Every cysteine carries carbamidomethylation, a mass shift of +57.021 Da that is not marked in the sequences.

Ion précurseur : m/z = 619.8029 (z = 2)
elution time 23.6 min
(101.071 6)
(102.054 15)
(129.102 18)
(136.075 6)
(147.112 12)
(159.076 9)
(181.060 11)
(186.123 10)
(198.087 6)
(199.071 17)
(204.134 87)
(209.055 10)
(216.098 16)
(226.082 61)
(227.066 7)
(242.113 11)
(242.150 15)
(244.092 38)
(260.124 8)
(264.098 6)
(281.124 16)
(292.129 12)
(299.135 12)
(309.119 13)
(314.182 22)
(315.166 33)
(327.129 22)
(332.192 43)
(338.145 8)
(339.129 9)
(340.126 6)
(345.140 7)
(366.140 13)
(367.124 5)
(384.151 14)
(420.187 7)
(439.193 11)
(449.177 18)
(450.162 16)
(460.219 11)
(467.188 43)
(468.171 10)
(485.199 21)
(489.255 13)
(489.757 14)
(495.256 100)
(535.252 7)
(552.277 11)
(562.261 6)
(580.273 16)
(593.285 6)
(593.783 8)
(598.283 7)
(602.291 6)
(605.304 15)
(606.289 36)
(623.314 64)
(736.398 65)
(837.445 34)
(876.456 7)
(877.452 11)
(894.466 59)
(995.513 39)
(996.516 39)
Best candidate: ENTGTLQYQGK
Match confidence: 0.99
PTMs: none | Matched intensity: 75% | Order not fixed by the main ion series: E1-N2
Identified fragments:
(101.071 6) <imm(Q)>
(102.054 15) <a1>
(129.102 18) <y1-H2O>
(136.075 6) <imm(Y)>
(147.112 12) <y1>
(159.076 9) <TG internal>
(181.060 11) <unassigned>
(186.123 10) <y2-H2O>
(198.087 6) <unassigned>
(199.071 17) <unassigned>
(204.134 87) <y2>
(209.055 10) <unassigned>
(216.098 16) <a2>
(226.082 61) <b2-H2O>
(227.066 7) <b2-NH3>
(242.113 11) <TGT-H2O internal>
(242.150 15) <LQ internal>
(244.092 38) <b2>
(260.124 8) <TGT internal>
(264.098 6) <unassigned>
(281.124 16) <unassigned>
(292.129 12) <QY internal>
(299.135 12) <unassigned>
(309.119 13) <unassigned>
(314.182 22) <y3-H2O>
(315.166 33) <y3-NH3>
(327.129 22) <b3-H2O>
(332.192 43) <y3>
(338.145 8) <unassigned>
(339.129 9) <unassigned>
(340.126 6) <unassigned>
(345.140 7) <b3>
(366.140 13) <unassigned>
(367.124 5) <unassigned>
(384.151 14) <b4-H2O>
(420.187 7) <QYQ internal>
(439.193 11) <unassigned>
(449.177 18) <unassigned>
(450.162 16) <unassigned>
(460.219 11) <unassigned>
(467.188 43) <unassigned>
(468.171 10) <unassigned>
(485.199 21) <b5-H2O>
(489.255 13) <y9-H2O++>
(489.757 14) <y9-H2O++ M+1>
(495.256 100) <y4>
(535.252 7) <unassigned>
(552.277 11) <unassigned>
(562.261 6) <unassigned>
(580.273 16) <unassigned>
(593.285 6) <unassigned>
(593.783 8) <unassigned>
(598.283 7) <b6-H2O>
(602.291 6) <unassigned>
(605.304 15) <unassigned>
(606.289 36) <y5-NH3>
(623.314 64) <y5>
(736.398 65) <y6>
(837.445 34) <y7>
(876.456 7) <y8-H2O>
(877.452 11) <unassigned>
(894.466 59) <y8>
(995.513 39) <y9>
(996.516 39) <y9 M+1>

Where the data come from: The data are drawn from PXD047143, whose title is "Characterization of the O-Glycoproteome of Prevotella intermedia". This sample is of Prevotella intermedia ATCC 25611 = DSM 20706 origin. Sample details: strain: ATCC 25611. enzyme=trypsin. The instrument in this experiment was Orbitrap Fusion Lumos.